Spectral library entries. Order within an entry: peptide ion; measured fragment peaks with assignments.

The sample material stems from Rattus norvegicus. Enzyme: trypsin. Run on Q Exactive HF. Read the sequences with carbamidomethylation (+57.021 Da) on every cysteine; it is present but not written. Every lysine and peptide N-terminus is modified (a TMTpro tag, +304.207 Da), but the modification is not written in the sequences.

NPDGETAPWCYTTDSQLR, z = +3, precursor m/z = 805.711
110.071,0.082
125.071,0.183
136.076,0.058 "Y immonium"
159.092,0.134 "W immonium"
175.119,0.191 "y1"
187.071,0.054 "GE internal"
213.087,0.086 "PD internal"
230.170,0.070
233.180,0.041
256.145,0.336 "PW-CO internal"
270.109,0.171 "PDG internal"
284.139,0.337 "PW internal"
288.203,0.052 "y2"
296.105,0.053
301.168,0.053
305.214,0.083 "cleaved tag"
323.225,0.076
353.145,0.057
353.162,0.058
381.141,0.048
391.263,0.053 "a1"
416.175,0.049
419.257,0.989 "b1"
442.273,0.043
444.171,0.186 "PWC internal"
451.320,0.067
464.178,0.110
482.188,0.071
503.294,0.434 "y4"
576.292,0.065
618.322,0.143 "y5"
631.337,0.581 "b3"
688.359,0.391 "b4"
719.369,0.257 "y6"
762.355,0.051
789.407,0.081 "a5"
817.401,0.469 "b5"
820.415,0.519 "y7"
851.479,0.064
874.416,0.071
882.426,0.073
890.452,0.052 "a6"
900.438,0.446 "b6-H2O"
918.448,0.438 "b6"
945.457,0.072
961.491,0.140 "a7"
965.464,0.050 "y8-H2O"
971.475,0.162 "b7-H2O"
972.494,0.103
983.479,0.697 "y8"
989.486,0.573 "b7"
1126.493,0.127 "y9-NH3"
1143.509,0.960 "y9"
1272.623,0.048 "b9"
1329.589,0.349 "y10"
1382.614,0.042
1409.621,0.078 "y11-NH3"
1426.642,1.000 "y11"
1450.583,0.107
1454.596,0.111
1497.680,0.057 "y12"
1814.963,0.049
2157.101,0.074
2255.254,0.050
Chance of being right: 99%

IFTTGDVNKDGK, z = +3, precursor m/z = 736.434
110.071,0.166
120.081,0.045 "F immonium"
136.076,0.035
143.118,0.032
175.119,0.059
179.170,0.034
230.170,0.251
232.177,0.113
233.180,0.153
304.231,0.045
305.215,0.485 "cleaved tag"
323.225,0.173
348.257,0.040
388.288,0.099
390.304,0.487 "a1"
418.299,1.000 "b1"
451.320,0.378 "y1"
508.342,0.241 "y2"
522.358,0.285
565.367,0.104 "b2"
586.390,0.045
623.369,0.086 "y3"
632.370,0.037
635.442,0.106
666.416,0.072 "b3"
745.457,0.061
767.464,0.035 "b4"
819.526,0.076
828.483,0.047
832.497,0.048
895.495,0.061 "y11++"
939.510,0.171 "b6"
987.617,0.096
988.621,0.475
1010.584,0.140 "a7"
1020.593,0.033
1038.583,0.047 "b7"
1053.617,0.207
1090.537,0.040
1107.646,0.057
1110.657,0.115
1152.618,0.043 "b8"
1183.676,0.054
1246.778,0.241
1249.786,0.161
1268.785,0.075 "y6"
1279.694,0.046
1282.672,0.039
1309.781,0.038
1311.738,0.038
1311.772,0.035
1314.797,0.034
1315.782,0.035
1380.754,0.042
1405.911,0.297
1481.794,0.032
1484.798,0.058
1641.927,0.031
1699.952,0.084 "b10"
1902.075,0.049
2032.143,0.104
2046.151,0.255
2048.159,0.582
2206.301,0.305
Chance of being right: 99%

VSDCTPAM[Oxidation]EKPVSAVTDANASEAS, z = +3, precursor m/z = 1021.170
159.076,0.039 "y2-H2O"
177.087,0.030 "y2"
186.087,0.045 "AN internal"
217.082,0.077 "TD internal"
230.170,0.032
270.109,0.053
288.119,0.078 "y3-H2O"
305.214,0.062 "cleaved tag"
355.198,0.042 "PVSA internal"
376.288,0.028 "a1"
388.288,0.062
402.162,0.030 "TDAN internal"
404.283,0.115 "b1"
454.266,0.035 "PVSAV internal"
473.199,0.053
606.342,0.108 "b3"
670.341,0.045
675.364,0.033
730.336,0.029
766.372,0.093 "b4"
776.411,0.057
839.426,0.036 "a5"
849.410,0.039 "b5-H2O"
867.420,0.349 "b5"
877.477,0.125 "PAM[Oxidation]EK internal"
926.457,0.043
1035.508,0.097 "b7"
1073.600,0.046
1247.594,0.028 "b9-CH4SO"
1311.589,0.051 "b9"
1328.614,0.030
1330.737,0.029
1586.765,0.045
1634.869,0.037
1651.896,0.064
1679.891,0.307 "b10-CH4SO"
1715.895,0.116 "a10"
1725.880,0.059 "b10-H2O"
1743.889,1.000 "b10"
1840.939,0.036 "b11"
1848.018,0.040
1876.012,0.113 "b12-CH4SO"
1912.016,0.071 "a12"
1940.011,0.280 "b12"
1963.045,0.051 "b13-CH4SO"
1977.022,0.058
2009.034,0.051 "b13-H2O"
2016.071,0.037
2027.044,0.134 "b13"
2034.084,0.074 "b14-CH4SO"
2080.070,0.088 "b14-H2O"
2098.081,0.194 "b14"
2133.152,0.098 "b15-CH4SO"
2169.153,0.032 "a15"
2197.149,0.192 "b15"
2298.195,0.052 "b16"
2349.224,0.078 "b17-CH4SO"
2413.223,0.121 "b17"
2420.268,0.038 "b18-CH4SO"
2484.259,0.057 "b18"
2534.301,0.035 "b19-CH4SO"
2598.306,0.045 "b19"
2605.342,0.040 "b20-CH4SO"
2669.339,0.115 "b20"
Chance of being right: 99%

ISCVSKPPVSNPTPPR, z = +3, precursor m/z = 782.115
110.071,0.059
138.055,0.038
175.119,0.060 "y1"
230.170,0.187
232.177,0.049
233.180,0.102
305.214,0.240 "cleaved tag"
323.225,0.082
352.198,0.110 "y3-NH3"
369.224,0.110 "y3"
388.288,0.112
390.304,0.081 "a1"
418.298,0.154 "b1"
424.288,0.057
451.320,0.282
452.283,0.158
490.331,0.156
551.351,0.094
553.354,0.077
567.325,0.115 "y5"
611.350,0.062
624.391,0.043
636.436,0.056
665.362,0.090 "b3"
679.409,0.111
681.368,0.039 "y6"
712.400,0.066
750.449,0.091
753.491,0.076
764.428,0.083 "b4"
765.490,0.155
768.400,0.089 "y7"
813.445,0.091
851.457,0.058 "b5"
868.487,0.065
884.483,0.042
885.485,0.043
965.522,0.056
1012.540,0.078
1017.547,0.072
1044.549,0.076 "y10-NH3"
1061.573,1.000 "y10"
1108.622,0.038
1111.611,0.061
1123.628,0.137
1126.639,0.105
1255.767,0.063 "a6"
1283.764,0.230 "b6"
1331.720,0.042
1384.728,0.044
1387.744,0.040
1402.755,0.460
1406.658,0.090
1406.780,0.109
1424.782,0.044
1493.872,0.041 "y11"
1580.910,0.116 "y12"
1778.014,0.069 "b11"
1927.036,0.211 "y15"
2113.162,0.037
2169.184,0.057
2184.195,0.318
2187.206,0.600
2344.332,0.829 "precursor"
Chance of being right: 99%